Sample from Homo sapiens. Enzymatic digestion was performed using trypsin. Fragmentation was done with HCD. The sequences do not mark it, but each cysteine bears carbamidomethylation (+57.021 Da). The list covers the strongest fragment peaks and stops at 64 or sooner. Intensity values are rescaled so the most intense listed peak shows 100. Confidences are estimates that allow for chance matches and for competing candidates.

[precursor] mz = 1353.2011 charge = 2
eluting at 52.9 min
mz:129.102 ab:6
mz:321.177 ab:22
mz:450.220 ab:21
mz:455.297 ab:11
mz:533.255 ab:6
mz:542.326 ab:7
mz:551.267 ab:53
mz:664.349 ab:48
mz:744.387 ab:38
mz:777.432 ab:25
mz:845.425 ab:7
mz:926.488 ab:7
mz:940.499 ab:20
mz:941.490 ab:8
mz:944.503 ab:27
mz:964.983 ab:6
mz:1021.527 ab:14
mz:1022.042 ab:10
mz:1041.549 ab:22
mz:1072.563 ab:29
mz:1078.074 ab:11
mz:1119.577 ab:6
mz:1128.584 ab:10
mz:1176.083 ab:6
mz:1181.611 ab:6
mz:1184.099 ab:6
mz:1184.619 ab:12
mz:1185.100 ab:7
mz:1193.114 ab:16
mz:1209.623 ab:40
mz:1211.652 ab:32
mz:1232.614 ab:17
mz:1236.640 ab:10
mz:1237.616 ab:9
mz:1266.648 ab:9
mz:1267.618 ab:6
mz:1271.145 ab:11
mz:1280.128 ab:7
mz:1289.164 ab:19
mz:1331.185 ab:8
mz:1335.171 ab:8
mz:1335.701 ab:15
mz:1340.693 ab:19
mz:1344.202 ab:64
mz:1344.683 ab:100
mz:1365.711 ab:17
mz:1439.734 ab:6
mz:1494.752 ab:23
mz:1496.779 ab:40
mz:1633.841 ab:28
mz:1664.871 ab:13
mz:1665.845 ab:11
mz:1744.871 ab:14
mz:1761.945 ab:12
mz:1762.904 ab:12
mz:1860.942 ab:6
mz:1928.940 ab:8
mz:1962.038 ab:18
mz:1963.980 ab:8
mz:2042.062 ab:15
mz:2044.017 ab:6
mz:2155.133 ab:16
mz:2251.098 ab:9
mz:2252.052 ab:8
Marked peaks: 1344.683 (p-NH3²⁺) | 1344.202 (p-H2O²⁺) | 551.267 (y5) | 664.349 (y6) | 1209.623 (b11) | 1496.779 (y14) | 744.387 (b7) | 1211.652 (y11) | 1072.563 (b10) | 1633.841 (y15) | 944.503 (b9) | 777.432 (y7) | 1494.752 (b14) | 1041.549 (y9) | 321.177 (y3) | 450.220 (y4) | 940.499 (y8) | 1289.164 (y24²⁺) | 1340.693 (y12) | 1962.038 (y18) | 1232.614 (y23²⁺) | 1365.711 (b13) | 2155.133 (b20) | 1193.114 (b22²⁺) | 2042.062 (b19) | 1744.871 (y16-NH3) | 1021.527 (b19²⁺) | 1664.871 (b16) | 1184.619 (b22-NH3²⁺) | 1078.074 (b20²⁺) | 455.297 (b4) | 1271.145 (b24-H2O²⁺) | 1236.640 (b23²⁺) | 1128.584 (b21²⁺) | 1266.648 (b12) | 2251.098 (y21) | 542.326 (b5) | 926.488 (b9-H2O) | 845.425 (b8) | 1119.577 (b21-H2O²⁺) | 1184.099 (b22-H2O²⁺) | 129.102 (y1-H2O) | 1860.942 (y17) | 533.255 (y5-H2O) | 964.983 (b18²⁺)
Hits:
- KLNVSSDTVQHGVEGLTYLLTESSK - high
Modifications: none | Error: -1.6 ppm | Source protein: COMM domain-containing protein 2 (COMMD2, Q86X83) | Residues: 50-74 | Order not shown by the fragments: N3-V4, S6-D7, G15-L16, S24-K25